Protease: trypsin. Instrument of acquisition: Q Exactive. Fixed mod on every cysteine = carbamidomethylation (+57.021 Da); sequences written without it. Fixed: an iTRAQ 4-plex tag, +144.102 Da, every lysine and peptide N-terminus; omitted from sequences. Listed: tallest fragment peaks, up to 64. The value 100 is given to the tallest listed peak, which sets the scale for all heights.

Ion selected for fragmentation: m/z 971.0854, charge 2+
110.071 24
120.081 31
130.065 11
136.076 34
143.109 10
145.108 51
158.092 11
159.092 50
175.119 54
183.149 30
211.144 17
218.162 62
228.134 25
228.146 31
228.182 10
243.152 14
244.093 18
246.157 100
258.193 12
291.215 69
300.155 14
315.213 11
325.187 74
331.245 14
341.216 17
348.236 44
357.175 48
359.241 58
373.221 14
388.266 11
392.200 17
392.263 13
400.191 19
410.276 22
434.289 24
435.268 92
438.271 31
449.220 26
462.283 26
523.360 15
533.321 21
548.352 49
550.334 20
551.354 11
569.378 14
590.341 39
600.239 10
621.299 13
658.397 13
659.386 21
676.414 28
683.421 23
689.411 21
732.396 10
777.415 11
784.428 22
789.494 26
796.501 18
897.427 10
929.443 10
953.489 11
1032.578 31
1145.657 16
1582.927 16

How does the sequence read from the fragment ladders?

The neutral mass of the precursor (m/z 971.0854, 2+) is 1940.156 Da.

For the y series, read from the C-terminus and start from water plus a proton (19.018):
y1 291.215: +272.197 = K(+144.10)
y2 348.236: +57.021 = G
y3 435.268: +87.032 = S
y4 548.352: +113.084 = L/I
y5 676.414: +128.062 = Q
y6 789.494: +113.080 = L/I
y8 1032.578: +243.084 = a gap that could be D + Q, or E + N, or G + W
y9 1145.657: +113.079 = L/I
y ion 1582.927: +437.270 = a gap, not read here
Remainder from the last y ion to MH+: 358.24 = a gap that could be L/I + T, after taking off the terminal +144.10

b series read N-terminus first; origin at a proton (1.007):
b1 246.157: +245.150 = T with the terminal +144.10
b2 359.241: +113.084 = L/I
b4 569.378: +210.137 = a gap that could be L/I + P
b5 683.421: +114.043 = N
b6 796.501: +113.080 = L/I

That gives TL<gap 210.137>NLL<gap 243.084>LQLSGK; these steps do not settle the rest. Read L as L or I.

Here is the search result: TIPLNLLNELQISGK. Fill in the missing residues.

Gap 210.137 -> PL (210.137)
Gap 243.084 -> NE (243.086)
Its calculated mass is 1940.155 Da, and the precursor gives 1940.156.

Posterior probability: 0.99
Peak identities: 246.157 b1 | 435.268 y3 | 325.187 internal-PLN | 291.215 y1 | 218.162 a1 | 359.241 b2 | 145.108 whole tag | 548.352 y4 | 357.175 internal-LNE | 348.236 y2 | 438.271 internal-IPLN | 1032.578 y8 | 183.149 internal-IP-CO | 676.414 y5 | 789.494 y6 | 228.134 internal-LN | 683.421 b5 | 659.386 y5-NH3 | 244.093 internal-NE | 796.501 b6 | 341.216 internal-LNL | 211.144 internal-IP | 1582.927 y13 | 1145.657 y9 | 331.245 a2 | 569.378 b4 | 658.397 y5-H2O | 551.354 internal-PLNLL